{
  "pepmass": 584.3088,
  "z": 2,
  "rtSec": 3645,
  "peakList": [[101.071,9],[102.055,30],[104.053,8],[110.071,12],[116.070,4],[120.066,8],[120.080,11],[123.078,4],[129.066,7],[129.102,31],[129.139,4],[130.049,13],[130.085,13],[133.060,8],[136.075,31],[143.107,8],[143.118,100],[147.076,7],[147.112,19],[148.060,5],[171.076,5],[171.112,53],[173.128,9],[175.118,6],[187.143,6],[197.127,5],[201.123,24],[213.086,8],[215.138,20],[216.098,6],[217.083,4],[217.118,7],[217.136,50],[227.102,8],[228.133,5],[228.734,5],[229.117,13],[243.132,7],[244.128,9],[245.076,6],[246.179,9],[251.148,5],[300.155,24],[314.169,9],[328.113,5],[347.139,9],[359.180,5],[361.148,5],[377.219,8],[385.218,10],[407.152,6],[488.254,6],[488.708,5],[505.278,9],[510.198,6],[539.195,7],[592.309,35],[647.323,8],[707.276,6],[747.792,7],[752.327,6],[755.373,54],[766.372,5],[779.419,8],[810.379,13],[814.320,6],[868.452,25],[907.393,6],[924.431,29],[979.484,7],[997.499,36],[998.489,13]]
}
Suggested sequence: AVEIYSQMVK - firm
Elemental formula: C52H86N12O16S | Precursor error: +2.1 ppm | Bond coverage: 8 of 9 | From protein: Extracellular solute-binding protein (GXM18_25160, A0ABX6JE70) | Residues: 261-270 | Organism: Blautia producta | Order not fixed by the main ion series: A1-V2
Fragment ions:
101.07: immonium Q
102.06: immonium E
104.05: immonium M
129.10: y1-18
130.09: y1-17
136.08: immonium Y
143.12: a2
147.11: y1
171.11: b2
201.12: internal-VE-28
215.14: internal-EI-28
216.10: internal-SQ
229.12: internal-VE
243.13: internal-EI
246.18: y2
300.16: b3
347.14: internal-SQM
377.22: y3
488.25: y4-17
505.28: y4
510.20: internal-YSQM
592.31: y5
755.37: y6
868.45: y7
979.48: y8-18
997.50: y8

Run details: The sample was taken from Blautia producta ATCC 27340 = DSM 2950. Conditions of this sample: strain: DSM 2950; genome: CP039126; material: cells; time: exponential phase; medium: YCFA; extract: low-molecular-weight fraction, basic depletion (ACN/TEAB). Protease: trypsin. Ion dissociation was performed by HCD.